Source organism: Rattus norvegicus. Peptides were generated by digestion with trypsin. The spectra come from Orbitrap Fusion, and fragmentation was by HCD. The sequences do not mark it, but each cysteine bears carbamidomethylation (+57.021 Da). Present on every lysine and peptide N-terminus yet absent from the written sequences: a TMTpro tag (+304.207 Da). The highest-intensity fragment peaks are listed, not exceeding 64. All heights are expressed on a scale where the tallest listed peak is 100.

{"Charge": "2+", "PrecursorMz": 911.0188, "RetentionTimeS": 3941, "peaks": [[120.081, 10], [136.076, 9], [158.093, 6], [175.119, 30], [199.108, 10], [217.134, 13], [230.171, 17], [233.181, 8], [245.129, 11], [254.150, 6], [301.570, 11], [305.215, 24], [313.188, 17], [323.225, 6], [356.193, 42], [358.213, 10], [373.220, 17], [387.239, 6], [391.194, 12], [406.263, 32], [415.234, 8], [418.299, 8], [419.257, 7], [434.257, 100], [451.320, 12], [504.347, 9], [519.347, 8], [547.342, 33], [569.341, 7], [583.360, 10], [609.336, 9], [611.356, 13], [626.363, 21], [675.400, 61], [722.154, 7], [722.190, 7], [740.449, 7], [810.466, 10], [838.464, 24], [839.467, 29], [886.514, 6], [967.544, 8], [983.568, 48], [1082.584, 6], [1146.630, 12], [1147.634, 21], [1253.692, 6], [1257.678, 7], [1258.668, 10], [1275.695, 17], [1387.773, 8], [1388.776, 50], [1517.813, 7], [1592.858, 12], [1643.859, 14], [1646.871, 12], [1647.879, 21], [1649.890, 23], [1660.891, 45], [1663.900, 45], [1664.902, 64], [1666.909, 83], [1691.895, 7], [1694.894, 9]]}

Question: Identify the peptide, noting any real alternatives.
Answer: EIQYPFLGPVPTR
Confidence in the match: firm

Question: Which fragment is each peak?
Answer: 120.081: Imm-F; 136.076: Imm-Y; 158.093: y1-17; 175.119: y1; 199.108: int. PT; 217.134: int. PF-28; 245.129: int. PF; 254.150: int. GPV; 305.215: cleaved tag; 356.193: y3-17; 358.213: int. PFL; 373.220: y3; 406.263: a1; 415.234: int. PFLG; 434.257: b1; 519.347: a2; 547.342: b2; 569.341: y5; 609.336: y6-17; 611.356: int. PFLGPV; 626.363: y6; 675.400: b3; 810.466: a4; 838.464: b4; 886.514: y8; 983.568: y9; 1082.584: b6; 1146.630: y10; 1387.773: y12

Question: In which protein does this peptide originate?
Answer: N-alpha-acetyltransferase 25, NatB auxiliary subunit (Naa25, Q6QI44), residues 748 to 760.

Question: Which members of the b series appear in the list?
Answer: b1, b2, b3, b4 and b6.

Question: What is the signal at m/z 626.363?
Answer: The peak at m/z 626.363 comes from y6, that is, the last 6 residues (GPVPTR), charge 1+.

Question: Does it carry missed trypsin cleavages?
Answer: Zero.